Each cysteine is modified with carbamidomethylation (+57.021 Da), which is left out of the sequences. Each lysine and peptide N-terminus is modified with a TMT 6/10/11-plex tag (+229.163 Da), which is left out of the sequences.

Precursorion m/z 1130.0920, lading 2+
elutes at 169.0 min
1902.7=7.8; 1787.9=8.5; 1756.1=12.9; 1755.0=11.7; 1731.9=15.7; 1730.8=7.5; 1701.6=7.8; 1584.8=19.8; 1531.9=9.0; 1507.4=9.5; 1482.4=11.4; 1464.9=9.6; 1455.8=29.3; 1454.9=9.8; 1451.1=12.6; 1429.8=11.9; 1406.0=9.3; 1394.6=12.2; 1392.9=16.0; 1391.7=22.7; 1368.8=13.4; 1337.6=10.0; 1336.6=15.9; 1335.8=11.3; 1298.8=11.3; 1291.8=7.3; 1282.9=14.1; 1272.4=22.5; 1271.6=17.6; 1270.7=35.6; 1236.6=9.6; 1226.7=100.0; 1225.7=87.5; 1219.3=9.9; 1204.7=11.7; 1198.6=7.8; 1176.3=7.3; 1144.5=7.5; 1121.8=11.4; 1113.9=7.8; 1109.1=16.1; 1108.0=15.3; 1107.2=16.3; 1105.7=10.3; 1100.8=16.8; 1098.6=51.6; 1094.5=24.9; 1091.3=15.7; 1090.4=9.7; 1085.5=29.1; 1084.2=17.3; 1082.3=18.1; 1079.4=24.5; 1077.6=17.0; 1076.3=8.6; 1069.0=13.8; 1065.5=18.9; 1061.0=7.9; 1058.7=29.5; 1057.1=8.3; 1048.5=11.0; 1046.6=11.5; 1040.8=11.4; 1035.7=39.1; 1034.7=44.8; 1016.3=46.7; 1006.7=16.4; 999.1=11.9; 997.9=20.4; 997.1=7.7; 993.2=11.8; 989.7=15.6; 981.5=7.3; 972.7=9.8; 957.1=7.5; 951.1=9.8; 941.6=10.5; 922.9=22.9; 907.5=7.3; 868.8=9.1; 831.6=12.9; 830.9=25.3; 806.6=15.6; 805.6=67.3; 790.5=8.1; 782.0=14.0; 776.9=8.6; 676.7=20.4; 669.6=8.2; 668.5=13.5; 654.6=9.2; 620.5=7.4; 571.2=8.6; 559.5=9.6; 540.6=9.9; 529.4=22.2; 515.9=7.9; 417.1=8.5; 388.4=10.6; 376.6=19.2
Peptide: WLFETQPMESLYEK
Estimated confidence: high
Other contenders: none
Elemental formula: C100[13C]8H161N19[15N]2O29S; Error: -0.2 ppm; Matched intensity: 27%; Bond coverage: 9 of 13; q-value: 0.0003; Protein: Xin actin-binding repeat-containing protein 2 (Xirp2, Q4U4S6); Protein positions: 868-881; Order taken from the database: W1-L2, T5-Q6, P7-M8, S10-L11
Fragment assignments: 376.6 (y1) | 388.4 (a1) | 529.4 (b2) | 668.5 (y3) | 676.7 (b3) | 805.6 (b4) | 806.6 (b4 iso1) | 868.8 (y5) | 997.9 (y6) | 999.1 (y6 iso1) | 1006.7 (a6) | 1034.7 (b6) | 1113.9 (b7-H2O) | 1225.7 (y8) | 1335.8 (y9-H2O) | 1391.7 (b9) | 1392.9 (b9 iso1) | 1454.9 (y10) | 1730.8 (y12) | 1755.0 (b12) | 1756.1 (b12 iso1)

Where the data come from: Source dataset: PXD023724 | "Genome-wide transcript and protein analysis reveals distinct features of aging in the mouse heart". Source organism: Mus musculus. Conditions of this sample: strain: Diversity Outbred; material: heart; mixed in run: 10 mice of ages 6, 12 and 18 months, both sexes. Enzymatic digestion was performed using trypsin. The fragmentation method was CID, and the measurements were made on Orbitrap Fusion. Fragment m/z values are accurate only to about 0.5.